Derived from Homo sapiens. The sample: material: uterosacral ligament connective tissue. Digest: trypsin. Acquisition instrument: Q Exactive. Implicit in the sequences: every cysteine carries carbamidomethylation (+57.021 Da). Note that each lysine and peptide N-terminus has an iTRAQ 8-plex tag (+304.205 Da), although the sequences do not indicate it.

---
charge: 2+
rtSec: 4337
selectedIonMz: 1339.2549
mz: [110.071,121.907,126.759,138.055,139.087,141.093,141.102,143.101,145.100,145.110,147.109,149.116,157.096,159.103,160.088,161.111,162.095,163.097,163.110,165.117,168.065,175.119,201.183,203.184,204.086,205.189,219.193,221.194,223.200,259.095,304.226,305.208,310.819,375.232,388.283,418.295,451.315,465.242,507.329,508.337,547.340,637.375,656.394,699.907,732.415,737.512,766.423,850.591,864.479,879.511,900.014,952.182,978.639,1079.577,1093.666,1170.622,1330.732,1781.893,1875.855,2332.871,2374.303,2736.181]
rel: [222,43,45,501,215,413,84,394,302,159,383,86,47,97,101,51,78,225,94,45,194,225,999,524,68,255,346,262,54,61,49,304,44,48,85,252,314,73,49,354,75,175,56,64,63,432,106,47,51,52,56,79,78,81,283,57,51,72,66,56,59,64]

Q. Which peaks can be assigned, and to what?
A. [(737.512, "b1"), (508.337, "y2"), (451.315, "y1"), (305.208, "intact tag"), (1093.666, "b4"), (637.375, "y3"), (766.423, "y4"), (1079.577, "y7"), (978.639, "b3"), (900.014, "b11++"), (879.511, "y5"), (1330.732, "p-NH3++"), (864.479, "b10++"), (850.591, "b2")]

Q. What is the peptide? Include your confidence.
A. KLQDFASTVEALEEGK, firm

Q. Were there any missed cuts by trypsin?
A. 1 found, after K1.

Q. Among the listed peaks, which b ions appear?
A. b1, b2, b3, b4, b10 and b11.